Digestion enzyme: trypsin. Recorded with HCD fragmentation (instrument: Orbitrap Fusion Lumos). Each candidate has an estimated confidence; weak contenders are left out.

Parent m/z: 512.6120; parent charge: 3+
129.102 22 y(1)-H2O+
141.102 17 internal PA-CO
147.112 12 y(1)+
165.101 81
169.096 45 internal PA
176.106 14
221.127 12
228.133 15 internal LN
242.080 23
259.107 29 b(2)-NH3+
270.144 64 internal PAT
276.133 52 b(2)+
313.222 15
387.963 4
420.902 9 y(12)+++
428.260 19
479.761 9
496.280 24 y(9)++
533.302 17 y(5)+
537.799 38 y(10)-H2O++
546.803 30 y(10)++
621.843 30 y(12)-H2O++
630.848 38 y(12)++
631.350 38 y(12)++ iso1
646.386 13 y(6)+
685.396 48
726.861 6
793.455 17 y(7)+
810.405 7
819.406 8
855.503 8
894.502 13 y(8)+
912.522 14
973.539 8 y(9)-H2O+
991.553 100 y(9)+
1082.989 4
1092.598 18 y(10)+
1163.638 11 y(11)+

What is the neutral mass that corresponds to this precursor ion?
1534.814 Da, from (m/z − 1.00728) × 3.

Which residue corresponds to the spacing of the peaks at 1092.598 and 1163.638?
Difference 71.040, in line with alanine (A) (residue mass 71.037).

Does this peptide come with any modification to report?
The answer is no.

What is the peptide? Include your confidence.
FQPATPTFLNSGKK (confident, 99%)